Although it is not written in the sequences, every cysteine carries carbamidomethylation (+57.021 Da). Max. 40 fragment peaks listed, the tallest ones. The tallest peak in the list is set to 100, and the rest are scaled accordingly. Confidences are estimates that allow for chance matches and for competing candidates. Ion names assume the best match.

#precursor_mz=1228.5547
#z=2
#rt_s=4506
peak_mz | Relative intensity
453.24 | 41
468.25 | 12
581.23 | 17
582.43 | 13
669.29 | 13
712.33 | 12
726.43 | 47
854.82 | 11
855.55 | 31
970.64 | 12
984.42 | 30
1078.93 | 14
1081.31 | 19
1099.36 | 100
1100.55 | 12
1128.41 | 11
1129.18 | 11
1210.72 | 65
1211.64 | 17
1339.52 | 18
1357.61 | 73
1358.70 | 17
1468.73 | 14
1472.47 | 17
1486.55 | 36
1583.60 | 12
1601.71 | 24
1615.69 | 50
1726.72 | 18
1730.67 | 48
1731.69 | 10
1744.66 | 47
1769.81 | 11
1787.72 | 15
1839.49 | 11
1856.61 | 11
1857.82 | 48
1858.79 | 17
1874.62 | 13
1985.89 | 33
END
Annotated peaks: y10 = 1099.36, y12 or b12 = 1357.61, y14 = 1615.69, b15 = 1730.67, y16 = 1857.82, y15 = 1744.66, y7 = 726.43, y4 = 453.24, y13 = 1486.55, b18-H2O = 1985.89, y8 = 855.55, y9 = 984.42, b14 = 1601.71, y10-H2O or b10-H2O = 1081.31, b12-H2O or y12-H2O = 1339.52, y15-H2O = 1726.72, b13 = 1472.47, b6-H2O = 581.23, y16 isotope = 1858.79, b16 = 1787.72, y19 2+ = 1078.93, y6 = 669.29, b17 = 1874.62, b14-H2O = 1583.60, b9 = 970.64, y10 isotope = 1100.55, b5-H2O = 468.25, b7 = 712.33, y20 2+ = 1128.41, b16-H2O = 1769.81, b17-H2O = 1856.61, b15 isotope = 1731.69
What it could be:
- SIVEGIIEEEEEDEEGSESVNK(+6.02) (confidence 0.99)
PTMs: a heavy SILAC label on K22 | Elemental formula: C94[13C]6H160N24O47 | Matched intensity: 85% | Backbone bonds with an ion: 13 of 21 | Protein match: Protein phosphatase methylesterase 1 (Ppme1, Q8BVQ5) | Residues: 249-270 | Taxon: Mus musculus | Neutral mass: 2455.095 Da

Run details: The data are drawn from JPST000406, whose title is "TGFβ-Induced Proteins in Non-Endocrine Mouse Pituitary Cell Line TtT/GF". The biological source of the sample is Mus musculus. Conditions of this sample: strain: TtT/GF; material: cultured cells; silac mix: vehicle (light) and TGFβ (heavy); fraction: fraction 13. Digestion of the proteins employed trypsin. Spectra were acquired on LTQ Orbitrap. Fragment masses are of low resolution, good to about 0.5 m/z.